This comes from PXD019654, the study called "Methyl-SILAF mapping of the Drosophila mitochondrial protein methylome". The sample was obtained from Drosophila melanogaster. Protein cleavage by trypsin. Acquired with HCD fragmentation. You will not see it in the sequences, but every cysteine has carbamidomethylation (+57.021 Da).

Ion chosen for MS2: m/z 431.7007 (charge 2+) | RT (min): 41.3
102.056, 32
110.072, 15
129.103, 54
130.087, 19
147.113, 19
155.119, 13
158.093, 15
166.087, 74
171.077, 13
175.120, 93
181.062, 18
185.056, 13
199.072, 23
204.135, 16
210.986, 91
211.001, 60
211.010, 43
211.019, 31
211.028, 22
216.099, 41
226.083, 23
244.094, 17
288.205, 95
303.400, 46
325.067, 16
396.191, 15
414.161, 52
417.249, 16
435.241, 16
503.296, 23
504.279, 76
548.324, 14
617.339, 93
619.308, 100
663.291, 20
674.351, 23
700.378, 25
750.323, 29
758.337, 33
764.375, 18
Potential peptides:
  NEDSELR - 0.99
Calculated mass: 861.3828 Da; Error: +4.7 ppm; Intensity explained: 35%; Cleavages seen: 5 of 6; Observed mass: 861.387 Da; Order not shown by the fragments: N1-E2
Identified fragments:
mz,ion
175.120,y1+
288.205,y2+
417.249,y3+
504.279,y4+
619.308,y5+
244.094,b2+
158.093,y1-NH3+
226.083,b2-H2O+
216.099,a2+
102.056,immonium E